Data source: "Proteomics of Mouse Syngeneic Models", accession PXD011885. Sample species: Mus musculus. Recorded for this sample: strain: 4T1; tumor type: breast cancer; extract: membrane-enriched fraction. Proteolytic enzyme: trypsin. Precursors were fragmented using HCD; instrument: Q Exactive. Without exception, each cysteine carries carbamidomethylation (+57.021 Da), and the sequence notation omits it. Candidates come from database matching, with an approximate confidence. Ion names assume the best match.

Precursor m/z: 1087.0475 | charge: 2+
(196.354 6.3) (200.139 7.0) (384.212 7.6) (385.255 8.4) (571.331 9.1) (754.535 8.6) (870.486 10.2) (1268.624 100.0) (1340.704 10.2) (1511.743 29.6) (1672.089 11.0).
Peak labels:
y3 +PIR: 385.255
y4 +W: 571.331
y7 +GLE: 870.486
y11: 1268.624
y14 +SGV: 1511.743
a2: 200.139
Suggested sequence: QVFTWSGVPEGDGLEWPIR [90%]
Formula: C101H145N25O29
Monoisotopic mass: 2172.0640 Da
Mass error: +7.6 ppm
Share of listed intensity explained: 79%
Cleavages seen: 5 of 18
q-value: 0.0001
Organism: Mus musculus
Measured neutral mass: 2172.080 Da
Order not fixed by the main ion series: Q1-W5, S6-V8, P9-D12, G13-E15, P17-R19